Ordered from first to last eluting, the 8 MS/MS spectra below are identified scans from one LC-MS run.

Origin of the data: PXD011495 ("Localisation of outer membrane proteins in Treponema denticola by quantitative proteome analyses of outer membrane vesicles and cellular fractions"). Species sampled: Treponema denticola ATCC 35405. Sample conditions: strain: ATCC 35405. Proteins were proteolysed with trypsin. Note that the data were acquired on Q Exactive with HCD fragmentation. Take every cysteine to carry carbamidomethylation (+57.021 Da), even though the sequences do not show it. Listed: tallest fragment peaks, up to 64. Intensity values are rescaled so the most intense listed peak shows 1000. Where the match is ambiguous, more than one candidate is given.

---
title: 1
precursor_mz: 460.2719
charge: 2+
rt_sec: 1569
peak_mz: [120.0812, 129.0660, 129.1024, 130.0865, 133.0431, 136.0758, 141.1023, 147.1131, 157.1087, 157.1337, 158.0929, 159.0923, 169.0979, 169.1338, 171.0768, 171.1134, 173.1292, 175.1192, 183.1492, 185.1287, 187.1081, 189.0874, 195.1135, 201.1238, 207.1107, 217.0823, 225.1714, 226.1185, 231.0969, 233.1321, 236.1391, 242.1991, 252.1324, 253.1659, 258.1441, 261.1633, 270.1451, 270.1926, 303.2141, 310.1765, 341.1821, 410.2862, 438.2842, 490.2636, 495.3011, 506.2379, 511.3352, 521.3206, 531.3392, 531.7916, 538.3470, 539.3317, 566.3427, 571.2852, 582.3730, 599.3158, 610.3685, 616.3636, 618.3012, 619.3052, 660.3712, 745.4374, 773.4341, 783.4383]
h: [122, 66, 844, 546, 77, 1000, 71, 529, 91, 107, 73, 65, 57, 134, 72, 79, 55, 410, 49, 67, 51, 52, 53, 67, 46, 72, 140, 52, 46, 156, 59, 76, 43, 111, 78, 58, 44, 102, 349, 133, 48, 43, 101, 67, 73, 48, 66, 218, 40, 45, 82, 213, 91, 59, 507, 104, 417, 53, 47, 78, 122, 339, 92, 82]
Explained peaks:
  129.1024 y(1)-H2O
  130.0865 y(1)-NH3
  136.0758 imm Y
  141.1023 int PA-CO
  147.1131 y(1)
  169.0979 int PA
  242.1991 a(2)
  252.1324 int PAT-H2O
  253.1659 b(2)-NH3
  261.1633 b(5)-H2O 2+
  270.1451 int PAT
  270.1926 b(2)
  310.1765 y(2)
  341.1821 int PATA
  410.2862 a(4)
  438.2842 b(4)
  511.3352 a(5)
  521.3206 b(5)-H2O
  539.3317 b(5)
  582.3730 a(6)
  610.3685 b(6)
  745.4374 a(7)
  773.4341 b(7)
Top hit: RIPATAYK 99%
Mods: none
Precursor error: +0.6 ppm
Protein: DNA gyrase subunit A (gyrA, Q73QZ8)
Protein's organism: Treponema denticola
Residues whose order the peaks leave open: R1-I2, P3-A4

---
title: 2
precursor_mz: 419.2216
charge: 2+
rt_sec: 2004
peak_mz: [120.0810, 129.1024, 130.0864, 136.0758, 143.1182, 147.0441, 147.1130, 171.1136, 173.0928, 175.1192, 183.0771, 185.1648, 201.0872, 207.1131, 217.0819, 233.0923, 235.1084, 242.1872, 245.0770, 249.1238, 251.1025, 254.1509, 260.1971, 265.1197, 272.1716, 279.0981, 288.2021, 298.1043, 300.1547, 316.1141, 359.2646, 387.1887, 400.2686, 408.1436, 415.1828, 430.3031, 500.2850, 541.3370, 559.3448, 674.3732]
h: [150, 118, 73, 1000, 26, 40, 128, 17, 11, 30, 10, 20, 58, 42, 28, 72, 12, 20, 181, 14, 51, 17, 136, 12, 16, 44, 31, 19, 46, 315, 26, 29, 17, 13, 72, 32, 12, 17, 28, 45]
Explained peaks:
  129.1024 y(1)-H2O
  130.0864 y(1)-NH3
  136.0758 imm Y
  143.1182 int AV-CO
  147.1130 y(1)
  171.1136 int AV
  173.0928 int EA-CO
  183.0771 int EA-H2O
  201.0872 int EA
  217.0819 int DE-CO
  242.1872 y(2)-H2O
  245.0770 int DE
  251.1025 a(2)
  260.1971 y(2)
  279.0981 b(2)
  298.1043 int DEA-H2O
  300.1547 int EAV
  316.1141 int DEA
  359.2646 y(3)
  408.1436 b(3)
  415.1828 int DEAV
  430.3031 y(4)
  541.3370 y(5)-H2O
  559.3448 y(5)
  674.3732 y(6)
Top hit: YDEAVIK 99%
Mods: none
Precursor error: +0.8 ppm
Protein: Treponemal membrane protein, putative (TDE_2432, Q73JI6)
Protein's organism: Treponema denticola
Residues whose order the peaks leave open: none

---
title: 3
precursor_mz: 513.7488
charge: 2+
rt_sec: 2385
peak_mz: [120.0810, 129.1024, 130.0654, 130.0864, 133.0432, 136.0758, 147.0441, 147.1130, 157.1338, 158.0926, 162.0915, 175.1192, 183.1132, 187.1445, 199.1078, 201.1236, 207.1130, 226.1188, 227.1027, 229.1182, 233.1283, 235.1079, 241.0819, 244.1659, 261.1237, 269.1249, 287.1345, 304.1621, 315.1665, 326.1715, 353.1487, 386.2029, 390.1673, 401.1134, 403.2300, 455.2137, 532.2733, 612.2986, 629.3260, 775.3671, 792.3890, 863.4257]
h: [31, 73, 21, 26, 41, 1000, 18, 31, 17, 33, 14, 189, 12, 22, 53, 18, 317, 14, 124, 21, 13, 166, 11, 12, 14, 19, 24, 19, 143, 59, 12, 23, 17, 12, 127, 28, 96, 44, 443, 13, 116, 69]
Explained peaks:
  136.0758 imm Y
  158.0926 y(1)-NH3
  175.1192 y(1)
  199.1078 int PE-CO
  201.1236 int EV-CO
  207.1130 a(2)
  227.1027 int PE
  229.1182 int EV
  233.1283 int YP-CO
  235.1079 b(2)
  261.1237 int YP
  287.1345 y(2)-NH3
  304.1621 y(2)
  315.1665 y(5) 2+
  326.1715 int PEV
  386.2029 y(3)-NH3
  390.1673 int YPE
  403.2300 y(3)
  455.2137 int PEVE
  532.2733 y(4)
  612.2986 y(5)-NH3
  629.3260 y(5)
  775.3671 y(6)-NH3
  792.3890 y(6)
  863.4257 y(7)
Top hit: YAYPEVER 99%
Mods: none
Precursor error: +1.2 ppm
Protein: Lipoprotein, putative (TDE_1072, Q73NT0)
Protein's organism: Treponema denticola
Residues whose order the peaks leave open: none

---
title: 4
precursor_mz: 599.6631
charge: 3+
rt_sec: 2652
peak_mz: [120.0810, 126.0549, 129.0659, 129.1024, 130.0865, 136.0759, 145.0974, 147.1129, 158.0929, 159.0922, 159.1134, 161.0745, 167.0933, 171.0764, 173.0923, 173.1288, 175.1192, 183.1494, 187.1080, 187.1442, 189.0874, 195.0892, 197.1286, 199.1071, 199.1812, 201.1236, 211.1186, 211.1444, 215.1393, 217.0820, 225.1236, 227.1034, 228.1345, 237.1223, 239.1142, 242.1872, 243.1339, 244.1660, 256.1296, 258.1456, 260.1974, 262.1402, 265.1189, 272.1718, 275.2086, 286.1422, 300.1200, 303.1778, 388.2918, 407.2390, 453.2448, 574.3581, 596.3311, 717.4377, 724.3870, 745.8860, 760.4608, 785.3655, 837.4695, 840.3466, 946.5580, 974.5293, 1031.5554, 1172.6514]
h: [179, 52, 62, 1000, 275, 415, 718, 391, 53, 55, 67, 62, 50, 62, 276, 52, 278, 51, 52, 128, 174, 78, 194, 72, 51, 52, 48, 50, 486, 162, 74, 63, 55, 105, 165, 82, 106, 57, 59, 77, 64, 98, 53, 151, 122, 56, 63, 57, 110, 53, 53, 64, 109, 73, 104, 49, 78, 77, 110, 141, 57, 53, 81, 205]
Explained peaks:
  129.1024 y(1)-H2O
  130.0865 y(1)-NH3
  145.0974 a(2)
  147.1129 y(1)
  173.0923 b(2)
  256.1296 b(3)-H2O
  258.1456 int SVA
  275.2086 y(2)
  286.1422 int VAD
  388.2918 y(3)
  453.2448 int TITH
  574.3581 y(5)
  760.4608 y(7)
  946.5580 y(9)
  1172.6514 y(11)
Top hit: TATITHPESVSVADLKK 99%
Mods: none
Precursor error: -0.3 ppm
Protein: P-type Cu(2+) transporter (TDE_0008, Q73RS7)
Protein's organism: Treponema denticola
Residues whose order the peaks leave open: T1-A2, T3-H6, P7-E8, S9-V10, S11-V12, A13-D14

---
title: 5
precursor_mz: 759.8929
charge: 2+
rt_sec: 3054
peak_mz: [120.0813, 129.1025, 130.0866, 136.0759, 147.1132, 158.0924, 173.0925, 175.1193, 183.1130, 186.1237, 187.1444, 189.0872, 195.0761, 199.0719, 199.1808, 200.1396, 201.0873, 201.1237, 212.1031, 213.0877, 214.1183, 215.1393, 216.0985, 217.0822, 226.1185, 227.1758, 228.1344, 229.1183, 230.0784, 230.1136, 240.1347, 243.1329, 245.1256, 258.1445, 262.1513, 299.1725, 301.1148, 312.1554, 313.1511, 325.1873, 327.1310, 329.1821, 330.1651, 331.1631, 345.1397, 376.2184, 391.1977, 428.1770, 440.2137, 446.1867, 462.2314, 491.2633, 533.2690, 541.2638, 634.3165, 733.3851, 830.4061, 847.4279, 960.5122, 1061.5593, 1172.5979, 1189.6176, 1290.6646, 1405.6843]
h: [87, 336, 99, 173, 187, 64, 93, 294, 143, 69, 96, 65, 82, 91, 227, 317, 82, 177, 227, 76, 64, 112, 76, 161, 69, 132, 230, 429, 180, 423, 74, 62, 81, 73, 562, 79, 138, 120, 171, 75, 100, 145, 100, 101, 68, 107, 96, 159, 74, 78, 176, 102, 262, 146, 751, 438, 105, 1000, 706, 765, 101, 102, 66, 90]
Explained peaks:
  158.0924 y(1)-NH3
  173.0925 int TA
  175.1193 y(1)
  186.1237 int NV-CO
  187.1444 int TL-CO
  189.0872 int DT-CO
  199.0719 int DT-H2O
  200.1396 int LN-CO
  201.0873 int AE
  201.1237 a(2)
  212.1031 int TQ-H2O
  214.1183 int NV
  215.1393 int TL
  217.0822 int DT
  228.1344 int LN
  229.1183 b(2)
  230.1136 int TQ
  245.1256 y(2)-NH3
  262.1513 y(2)
  312.1554 b(3)-H2O
  313.1511 int TQT-H2O
  327.1310 int DTQ-H2O
  329.1821 int TLN
  330.1651 b(3)
  331.1631 int TQT
  345.1397 int DTQ
  391.1977 y(3)
  440.2137 b(4)-H2O
  446.1867 int DTQT
  462.2314 y(4)
  533.2690 y(5)
  541.2638 b(5)-H2O
  634.3165 y(6)
  733.3851 y(7)
  830.4061 y(8)-NH3
  847.4279 y(8)
  960.5122 y(9)
  1061.5593 y(10)
  1172.5979 y(11)-NH3
  1189.6176 y(11)
  1290.6646 y(12)
  1405.6843 y(13)
Top hit: IDTQTLNVTAAESR 99%
Mods: none
Precursor error: +1.8 ppm
Protein: Flagellar hook-associated protein 3 (TDE_2353, Q73K69)
Protein's organism: Treponema denticola
Residues whose order the peaks leave open: none

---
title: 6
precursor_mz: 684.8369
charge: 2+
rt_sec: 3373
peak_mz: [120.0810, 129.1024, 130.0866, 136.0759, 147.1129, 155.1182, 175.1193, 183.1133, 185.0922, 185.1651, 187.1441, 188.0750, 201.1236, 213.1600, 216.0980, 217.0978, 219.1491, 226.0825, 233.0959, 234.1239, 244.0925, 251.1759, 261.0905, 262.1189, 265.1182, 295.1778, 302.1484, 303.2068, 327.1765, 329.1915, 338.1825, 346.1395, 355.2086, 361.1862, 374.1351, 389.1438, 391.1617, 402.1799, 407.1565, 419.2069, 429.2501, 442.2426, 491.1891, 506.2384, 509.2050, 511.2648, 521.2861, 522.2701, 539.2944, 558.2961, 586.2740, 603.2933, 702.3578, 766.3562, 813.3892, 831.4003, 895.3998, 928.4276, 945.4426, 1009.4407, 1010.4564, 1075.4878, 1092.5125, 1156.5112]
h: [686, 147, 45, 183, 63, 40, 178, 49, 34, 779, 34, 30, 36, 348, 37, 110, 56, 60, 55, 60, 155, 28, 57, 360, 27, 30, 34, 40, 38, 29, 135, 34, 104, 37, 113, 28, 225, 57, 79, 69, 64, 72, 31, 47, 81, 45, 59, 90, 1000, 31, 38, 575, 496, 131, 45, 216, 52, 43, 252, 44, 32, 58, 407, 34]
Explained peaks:
  120.0810 imm F
  136.0759 imm Y
  175.1193 y(1)
  185.1651 a(2)
  213.1600 b(2)
  302.1484 y(5) 2+
  355.2086 y(3)-CH4SO
  361.1862 int VFN
  389.1438 int NEY-H2O
  391.1617 int FNE
  402.1799 y(3)-NH3
  407.1565 int NEY
  419.2069 y(3)
  442.2426 y(4)-CH4SO
  506.2384 y(4)
  539.2944 y(5)-CH4SO
  603.2933 y(5)
  702.3578 y(6)-CH4SO
  766.3562 y(6)
  831.4003 y(7)-CH4SO
  895.3998 y(7)
  945.4426 y(8)-CH4SO
  1009.4407 y(8)
  1092.5125 y(9)-CH4SO
  1156.5112 y(9)
Top hit: LVFNEYPSPM[Oxidation]R 99%
Mods: oxidation on M10
Precursor error: +3.6 ppm
Protein: Oligopeptide/dipeptide ABC transporter, periplasmic peptide-binding protein (TDE_0398, Q73QP5)
Protein's organism: Treponema denticola
Residues whose order the peaks leave open: L1-V2, P9-M10

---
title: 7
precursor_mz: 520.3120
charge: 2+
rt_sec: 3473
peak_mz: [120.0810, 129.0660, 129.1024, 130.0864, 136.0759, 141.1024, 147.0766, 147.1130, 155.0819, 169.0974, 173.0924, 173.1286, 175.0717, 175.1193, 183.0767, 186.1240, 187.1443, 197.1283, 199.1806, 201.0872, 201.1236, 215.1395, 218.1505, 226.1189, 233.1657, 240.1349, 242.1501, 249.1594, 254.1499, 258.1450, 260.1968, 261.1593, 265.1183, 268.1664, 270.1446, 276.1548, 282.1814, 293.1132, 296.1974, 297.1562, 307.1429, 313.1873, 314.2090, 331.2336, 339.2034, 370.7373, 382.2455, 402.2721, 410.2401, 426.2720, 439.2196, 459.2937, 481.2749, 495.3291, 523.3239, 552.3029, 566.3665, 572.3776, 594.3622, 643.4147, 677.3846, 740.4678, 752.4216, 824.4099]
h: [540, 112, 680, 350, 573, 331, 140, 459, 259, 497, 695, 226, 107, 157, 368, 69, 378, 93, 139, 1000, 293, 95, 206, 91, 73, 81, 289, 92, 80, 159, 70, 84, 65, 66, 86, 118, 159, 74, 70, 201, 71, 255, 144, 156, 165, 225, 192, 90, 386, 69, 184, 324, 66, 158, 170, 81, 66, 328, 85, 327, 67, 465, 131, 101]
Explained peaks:
  129.1024 y(1)-H2O
  130.0864 y(1)-NH3
  147.1130 y(1)
  173.0924 a(2)
  183.0767 b(2)-H2O
  201.0872 b(2)
  201.1236 y(2)-NH3
  218.1505 y(2)
  242.1501 int AIG
  268.1664 int AVP
  282.1814 int PAI
  313.1873 int AIGA
  314.2090 y(3)-NH3
  331.2336 y(3)
  339.2034 int AVPA
  370.7373 y(8) 2+
  402.2721 y(4)
  410.2401 int PAIGA
  459.2937 y(5)
  523.3239 int PAIGAL
  572.3776 y(6)
  643.4147 y(7)
  740.4678 y(8)
Top hit: EAVPAIGALAK 99%
Mods: none
Precursor error: +2.0 ppm
Protein: Glycine reductase complex selenoprotein GrdB2 (grdB-2, Q73KU8)
Protein's organism: Treponema denticola
Residues whose order the peaks leave open: E1-A2

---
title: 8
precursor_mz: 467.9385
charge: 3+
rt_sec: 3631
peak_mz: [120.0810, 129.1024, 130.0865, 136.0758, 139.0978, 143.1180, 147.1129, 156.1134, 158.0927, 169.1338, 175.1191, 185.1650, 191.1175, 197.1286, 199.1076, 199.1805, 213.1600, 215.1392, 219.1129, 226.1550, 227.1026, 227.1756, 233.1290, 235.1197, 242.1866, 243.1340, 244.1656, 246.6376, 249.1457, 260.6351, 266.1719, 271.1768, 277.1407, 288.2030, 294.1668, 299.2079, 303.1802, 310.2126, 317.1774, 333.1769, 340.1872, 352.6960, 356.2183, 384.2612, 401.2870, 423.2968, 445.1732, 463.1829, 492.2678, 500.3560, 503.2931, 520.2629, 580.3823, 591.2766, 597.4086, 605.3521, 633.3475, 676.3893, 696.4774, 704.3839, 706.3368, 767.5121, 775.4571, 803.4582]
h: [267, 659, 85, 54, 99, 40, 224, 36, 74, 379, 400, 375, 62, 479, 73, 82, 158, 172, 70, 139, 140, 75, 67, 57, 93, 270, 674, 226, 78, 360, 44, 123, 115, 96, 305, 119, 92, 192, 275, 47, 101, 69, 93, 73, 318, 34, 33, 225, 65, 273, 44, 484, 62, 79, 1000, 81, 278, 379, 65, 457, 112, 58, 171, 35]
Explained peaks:
  129.1024 y(1)-H2O
  130.0865 y(1)-NH3
  136.0758 imm Y
  147.1129 y(1)
  185.1650 a(2)
  213.1600 b(2)
  226.1550 y(2)-H2O
  244.1656 y(2)
  591.2766 y(5)-H2O
  706.3368 y(6)
Top hit: VLELLKPYSDPK 90%
Mods: none
Precursor error: +1.5 ppm
Protein: Malonyl CoA-acyl carrier protein transacylase (TDE_0601, Q73Q43)
Protein's organism: Treponema denticola
Residues whose order the peaks leave open: V1-L2, E3-K6, P7-D10